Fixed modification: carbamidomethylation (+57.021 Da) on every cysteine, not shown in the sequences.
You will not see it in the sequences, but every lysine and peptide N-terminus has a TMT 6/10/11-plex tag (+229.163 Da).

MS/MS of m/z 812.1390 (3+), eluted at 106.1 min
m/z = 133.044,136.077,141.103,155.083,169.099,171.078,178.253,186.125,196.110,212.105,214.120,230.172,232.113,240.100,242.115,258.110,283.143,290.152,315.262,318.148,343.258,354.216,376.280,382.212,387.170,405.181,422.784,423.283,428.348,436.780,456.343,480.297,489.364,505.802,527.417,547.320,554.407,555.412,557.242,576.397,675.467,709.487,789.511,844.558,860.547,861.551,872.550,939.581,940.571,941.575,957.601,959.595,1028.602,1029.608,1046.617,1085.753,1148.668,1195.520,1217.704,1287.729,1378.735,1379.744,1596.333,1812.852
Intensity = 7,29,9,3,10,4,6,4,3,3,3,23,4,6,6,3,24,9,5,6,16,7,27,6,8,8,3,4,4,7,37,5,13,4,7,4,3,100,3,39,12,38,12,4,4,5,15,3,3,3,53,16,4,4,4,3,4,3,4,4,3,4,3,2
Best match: LLVPGYSSTACVPANVSLK (confident)
Chemical formula: C104[13C]8H186N24[15N]2O31S; Backbone bonds with an ion: 14 of 18; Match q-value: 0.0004; Precursor neutral mass: 2433.395 Da; Order not fixed by the main ion series: P4-G5, T9-C11
Fragment ions: 376.280: y1; 489.364: y2; 576.397: y3; 675.467: y4; 789.511: y5; 860.547: y6; 957.601: y7; 343.258: b1; 456.343: b2; 555.412: b3; 709.487: b5; 872.550: b6; 1046.617: b8; 1378.735: b11; 940.571: y7-17; 941.575: b7-18; 1028.602: b8-18; 315.262: a1; 428.348: a2; 527.417: a3; 844.558: a6; 1217.704: precursor^2; 141.103: internal PA-28; 155.083: internal PG; 169.099: internal PA; 186.125: internal NV-28; 214.120: internal NV; 283.143: internal PAN; 318.148: internal PGY; 382.212: internal VPAN; 405.181: internal PGYS; 133.044: imm C(cam); 136.077: imm Y; 230.172: cleaved tag; 1029.608: b8-18 iso1; 1379.744: b11 iso1

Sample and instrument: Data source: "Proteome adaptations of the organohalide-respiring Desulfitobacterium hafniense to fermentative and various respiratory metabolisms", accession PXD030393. Organism of origin: Desulfitobacterium hafniense DCB-2. Proteolysis: trypsin. Tandem mass spectra were obtained on Orbitrap Fusion Lumos by means of HCD fragmentation.